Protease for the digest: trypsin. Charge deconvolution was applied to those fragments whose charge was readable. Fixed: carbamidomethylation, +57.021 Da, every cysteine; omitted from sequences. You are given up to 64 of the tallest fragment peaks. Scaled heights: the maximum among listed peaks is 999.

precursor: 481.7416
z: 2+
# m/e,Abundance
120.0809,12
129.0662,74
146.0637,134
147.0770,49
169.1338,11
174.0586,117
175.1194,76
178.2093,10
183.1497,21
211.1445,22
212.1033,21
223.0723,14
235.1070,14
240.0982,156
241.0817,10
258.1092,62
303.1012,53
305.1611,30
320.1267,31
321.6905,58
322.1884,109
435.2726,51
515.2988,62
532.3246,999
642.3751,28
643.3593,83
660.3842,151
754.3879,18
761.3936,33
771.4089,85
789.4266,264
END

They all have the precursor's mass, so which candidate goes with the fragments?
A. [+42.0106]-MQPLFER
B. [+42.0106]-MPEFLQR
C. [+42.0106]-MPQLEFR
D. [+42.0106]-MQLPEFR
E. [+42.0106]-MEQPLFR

Choice E, [+42.0106]-MEQPLFR. Totals of matched b and y ions: 3 for A, 3 for B, 4 for C, 4 for D and 8 for E.

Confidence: almost certain
Peak annotations: y1 175.1194 | y2 322.1884 | y3 435.2726 | y4 532.3246 | y5 660.3842 | y6 789.4266 | b1 174.0586 | b2 303.1012 | y2-NH3 305.1611 | y4-NH3 515.2988 | y5-NH3 643.3593 | y6-H2O 771.4089 | a1 146.0637 | int(PL-CO) 183.1497 | int(PL) 211.1445 | int(EQ-H2O) 240.0982 | int(EQ) 258.1092 | Imm-F 120.0809